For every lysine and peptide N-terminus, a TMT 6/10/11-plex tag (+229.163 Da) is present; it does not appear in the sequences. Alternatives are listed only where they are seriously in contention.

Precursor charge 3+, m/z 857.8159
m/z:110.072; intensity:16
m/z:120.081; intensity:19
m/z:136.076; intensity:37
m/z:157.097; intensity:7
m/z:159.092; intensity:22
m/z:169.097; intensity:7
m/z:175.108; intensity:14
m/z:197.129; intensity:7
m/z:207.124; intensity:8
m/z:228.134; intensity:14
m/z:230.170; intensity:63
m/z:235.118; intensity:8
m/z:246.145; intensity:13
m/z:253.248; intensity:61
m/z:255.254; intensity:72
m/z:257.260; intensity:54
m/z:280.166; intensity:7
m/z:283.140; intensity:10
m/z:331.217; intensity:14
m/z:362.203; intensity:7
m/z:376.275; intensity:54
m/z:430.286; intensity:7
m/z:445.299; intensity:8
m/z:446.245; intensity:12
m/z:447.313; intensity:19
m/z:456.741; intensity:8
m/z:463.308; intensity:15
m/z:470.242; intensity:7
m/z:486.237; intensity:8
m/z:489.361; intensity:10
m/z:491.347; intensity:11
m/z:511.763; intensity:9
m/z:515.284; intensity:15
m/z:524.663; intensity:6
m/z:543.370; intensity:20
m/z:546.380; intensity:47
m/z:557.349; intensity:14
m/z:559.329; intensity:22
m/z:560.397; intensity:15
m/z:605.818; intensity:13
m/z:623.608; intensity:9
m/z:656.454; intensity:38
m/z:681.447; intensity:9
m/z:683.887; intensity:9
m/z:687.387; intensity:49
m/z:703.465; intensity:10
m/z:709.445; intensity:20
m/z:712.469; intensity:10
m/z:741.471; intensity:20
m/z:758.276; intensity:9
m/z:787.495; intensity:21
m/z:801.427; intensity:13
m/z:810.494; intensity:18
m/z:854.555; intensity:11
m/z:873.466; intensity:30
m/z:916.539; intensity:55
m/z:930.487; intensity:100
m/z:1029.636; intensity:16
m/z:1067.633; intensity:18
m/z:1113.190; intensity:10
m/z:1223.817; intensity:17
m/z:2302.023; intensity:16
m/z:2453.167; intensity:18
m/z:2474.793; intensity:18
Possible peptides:
1. ESLQWGVAAGLYSGLTYGLK - 99%
PTMs: only the fixed ones
Molecular formula: C114[13C]8H189N25[15N]2O33
Error: +4.2 ppm
Explained intensity: 40%
Bond coverage: 11 of 19
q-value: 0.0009
Identified fragments: 136.076: imm Y, 159.092: imm W, 228.134: internal GVA, 230.170: whole tag, 331.217: a1, 376.275: y1, 446.245: b2, 489.361: y2, 546.380: y3, 559.329: b3, 687.387: b4, 709.445: y4, 810.494: y5, 873.466: b5, 930.487: b6, 1067.633: y8

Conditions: Material from Lathyrus oleraceus subsp. oleraceus was analysed. Proteins were subjected to digestion with trypsin. The mass spectrometer was Q Exactive.